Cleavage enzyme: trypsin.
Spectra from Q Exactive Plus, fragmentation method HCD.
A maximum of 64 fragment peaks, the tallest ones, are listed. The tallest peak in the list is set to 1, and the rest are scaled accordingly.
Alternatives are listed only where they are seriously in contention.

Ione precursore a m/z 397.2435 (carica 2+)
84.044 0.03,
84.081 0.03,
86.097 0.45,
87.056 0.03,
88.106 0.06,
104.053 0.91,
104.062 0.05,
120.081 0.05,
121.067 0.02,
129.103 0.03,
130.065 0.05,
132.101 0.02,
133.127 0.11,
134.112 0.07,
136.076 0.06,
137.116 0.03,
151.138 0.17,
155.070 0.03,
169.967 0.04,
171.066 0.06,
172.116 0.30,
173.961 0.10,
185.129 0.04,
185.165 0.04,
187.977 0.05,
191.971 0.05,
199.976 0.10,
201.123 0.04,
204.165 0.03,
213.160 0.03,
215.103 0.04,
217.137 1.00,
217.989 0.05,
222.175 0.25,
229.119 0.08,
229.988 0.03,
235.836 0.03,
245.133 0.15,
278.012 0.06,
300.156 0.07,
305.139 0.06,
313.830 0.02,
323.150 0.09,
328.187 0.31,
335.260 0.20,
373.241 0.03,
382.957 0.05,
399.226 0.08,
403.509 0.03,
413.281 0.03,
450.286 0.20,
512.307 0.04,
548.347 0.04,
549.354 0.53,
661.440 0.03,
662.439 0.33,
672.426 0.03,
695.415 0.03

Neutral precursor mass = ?
By the relation M = (m/z − 1.00728) × 2, M is 792.472 Da.

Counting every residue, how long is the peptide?
Residues: 7.

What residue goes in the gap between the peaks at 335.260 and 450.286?
Taking the difference yields 115.026, in agreement with aspartate (D), residue mass 115.027.

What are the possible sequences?
MLVDLAK[Label:2H(4)] [high]

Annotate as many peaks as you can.
immonium L/I 86.097, immonium M 104.053, y_1-H2O 133.127, y_1-NH3 134.112, y_1 151.138, internal LA 185.129, internal LV-CO 185.165, internal DL-CO 201.123, y_2-H2O 204.165, internal LV 213.160, internal VD 215.103, a_2 217.137, y_2 222.175, internal DL 229.119, b_2 245.133, internal DLA 300.156, internal LVD 328.187, y_3 335.260, internal VDLA 399.226, y_4 450.286, y_5 549.354, y_6 662.439

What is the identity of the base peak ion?
m/z: 217.137 | Ion: a_2 | Description: the first 2 residues (ML), charge 1+, minus CO

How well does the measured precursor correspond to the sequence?
The computed m/z is 397.2431; the error is therefore +0.9 ppm.

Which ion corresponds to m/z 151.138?
It is y_1 at m/z 151.138: the last residue (K), charge 1+.

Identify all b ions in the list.
b2.